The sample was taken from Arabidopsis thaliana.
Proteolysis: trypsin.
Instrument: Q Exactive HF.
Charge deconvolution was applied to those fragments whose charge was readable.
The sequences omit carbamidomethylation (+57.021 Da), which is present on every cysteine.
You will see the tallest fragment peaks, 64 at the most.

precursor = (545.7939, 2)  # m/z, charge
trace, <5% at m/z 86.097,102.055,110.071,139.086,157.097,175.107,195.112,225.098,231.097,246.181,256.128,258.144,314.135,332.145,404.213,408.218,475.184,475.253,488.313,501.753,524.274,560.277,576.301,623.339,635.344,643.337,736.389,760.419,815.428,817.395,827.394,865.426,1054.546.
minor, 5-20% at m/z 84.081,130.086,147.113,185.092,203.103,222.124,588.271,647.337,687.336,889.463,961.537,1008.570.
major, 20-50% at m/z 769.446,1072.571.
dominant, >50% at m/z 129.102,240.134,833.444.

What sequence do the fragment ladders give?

Neutral precursor mass: 1089.573 Da, from m/z 545.7939 at charge 2+.

Take water plus a proton (19.018) as the start and read the y series from the C-terminus:
y1 147.113: +128.095 = K
y2 246.181: +99.068 = V
y ion 635.344: +389.163 = an open gap
y ion 736.389: +101.045 = T
y ion 833.444: +97.055 = P
y ion 961.537: +128.093 = K
Step from the last y ion to MH+: 129.04 = E

Reading, N- to C-terminus: EKPT{389.163}VK (unresolved stretches are given as masses).

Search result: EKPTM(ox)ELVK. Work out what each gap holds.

389.163 = M(ox)EL (calculated 389.162)
Total: 1089.574 Da calculated, 1089.573 Da from the precursor.

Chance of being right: 99%
Fragment matches:
mz,ion
147.113,y1
246.181,y2
635.344,y5
736.389,y6
833.444,y7
961.537,y8
258.144,b2
129.102,y1-H2O
130.086,y1-NH3
769.446,y7-CH4SO
815.428,y7-H2O
408.218,y7-H2O^2+
240.134,b2-H2O
827.394,b7-H2O
102.055,a1
475.184,PTM(ox)E internal
588.271,PTM(ox)EL internal
687.336,PTM(ox)ELV internal
84.081,imm(K-NH3)
86.097,imm(L/I)